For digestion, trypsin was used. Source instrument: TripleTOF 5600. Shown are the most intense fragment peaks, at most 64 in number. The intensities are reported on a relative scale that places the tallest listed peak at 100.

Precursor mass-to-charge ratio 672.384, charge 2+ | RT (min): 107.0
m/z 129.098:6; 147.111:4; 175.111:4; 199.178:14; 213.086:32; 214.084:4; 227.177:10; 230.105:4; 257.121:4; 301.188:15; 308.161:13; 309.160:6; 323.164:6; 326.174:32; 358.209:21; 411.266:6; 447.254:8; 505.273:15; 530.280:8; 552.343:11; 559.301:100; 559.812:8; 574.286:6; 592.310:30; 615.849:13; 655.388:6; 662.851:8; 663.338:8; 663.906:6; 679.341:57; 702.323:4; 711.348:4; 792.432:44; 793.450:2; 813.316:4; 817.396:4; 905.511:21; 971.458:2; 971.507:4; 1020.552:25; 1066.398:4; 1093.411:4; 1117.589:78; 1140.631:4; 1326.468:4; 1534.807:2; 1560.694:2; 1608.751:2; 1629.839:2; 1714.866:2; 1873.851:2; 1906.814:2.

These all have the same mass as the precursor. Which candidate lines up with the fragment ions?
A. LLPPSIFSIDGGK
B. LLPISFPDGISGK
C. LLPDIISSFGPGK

Candidate C, LLPDIISSFGPGK. The number of matched b and y ions is 7 for A, 7 for B and 15 for C.

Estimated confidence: 0.99
Fragment assignments: y1+ = 147.11, y3+ = 301.19, y4+ = 358.21, y5+ = 505.27, y6+ = 592.31, y7+ = 679.34, y8+ = 792.43, y9+ = 905.51, y10+ = 1020.55, y11+ = 1117.59, y11++ = 559.30, y12++ = 615.85, b2+ = 227.18, b5+ = 552.34, b11+ = 1140.63, a2+ = 199.18, internal-PD = 213.09, internal-LPD = 326.17